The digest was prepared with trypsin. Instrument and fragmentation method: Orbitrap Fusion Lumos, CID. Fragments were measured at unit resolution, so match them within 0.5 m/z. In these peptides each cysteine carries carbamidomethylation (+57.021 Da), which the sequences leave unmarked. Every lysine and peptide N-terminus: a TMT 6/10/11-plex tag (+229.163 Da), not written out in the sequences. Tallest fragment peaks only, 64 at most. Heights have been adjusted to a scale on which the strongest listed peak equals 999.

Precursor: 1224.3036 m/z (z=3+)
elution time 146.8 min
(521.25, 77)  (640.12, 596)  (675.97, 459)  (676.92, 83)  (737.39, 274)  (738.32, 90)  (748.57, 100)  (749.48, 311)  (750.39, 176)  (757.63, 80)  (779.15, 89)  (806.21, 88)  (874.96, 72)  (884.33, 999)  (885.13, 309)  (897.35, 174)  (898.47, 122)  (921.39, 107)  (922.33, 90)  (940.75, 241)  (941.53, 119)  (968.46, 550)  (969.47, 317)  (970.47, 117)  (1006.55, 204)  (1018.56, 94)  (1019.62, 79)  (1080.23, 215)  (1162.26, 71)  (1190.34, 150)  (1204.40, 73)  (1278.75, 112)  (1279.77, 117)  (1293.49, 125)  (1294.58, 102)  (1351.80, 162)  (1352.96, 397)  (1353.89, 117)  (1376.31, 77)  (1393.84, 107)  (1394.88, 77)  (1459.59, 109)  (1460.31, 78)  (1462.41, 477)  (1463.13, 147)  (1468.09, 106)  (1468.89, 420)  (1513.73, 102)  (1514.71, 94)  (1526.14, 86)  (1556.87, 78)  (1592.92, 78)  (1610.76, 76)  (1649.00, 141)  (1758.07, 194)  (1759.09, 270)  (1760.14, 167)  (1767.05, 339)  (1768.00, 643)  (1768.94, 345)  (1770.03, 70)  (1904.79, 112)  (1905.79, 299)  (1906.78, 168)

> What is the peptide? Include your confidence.
YQTDCAPNNGYFMIPLYDKGDFILK, very high, 99%

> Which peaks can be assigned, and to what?
- y4, 749.48
- y7, 1278.75
- y7^2, 640.12
- y8, 1393.84
- y9, 1556.87
- y9^2, 779.15
- y11, 1767.05
- y11^2, 884.33
- y12^2, 940.75
- y13^2, 1006.55
- y21^2, 1468.09
- b2, 521.25
- b4, 737.39
- b5, 897.35
- b6, 968.46
- b9, 1293.49
- b10^2, 675.97
- b11, 1513.73
- b14, 1904.79
- b22-18^2, 1526.14
- b4 13C, 738.32
- y4 13C, 750.39
- b5 13C, 898.47
- b6 13C, 969.47
- b9 13C, 1294.58
- y8 13C, 1394.88
- b11 13C, 1514.71

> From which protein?
BOS complex subunit NOMO1 (NOMO1, Q15155), residues 67 to 91; it is shared, with other genes numbering 2.

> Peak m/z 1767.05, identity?
m/z 1767.05 corresponds to y11, i.e. the last 11 residues (PLYDKGDFILK), charge 1+.

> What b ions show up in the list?
b2, b4, b5, b6, b9, b10, b11 and b14.

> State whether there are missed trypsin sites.
Cleavage was missed after K19, for a total of 1.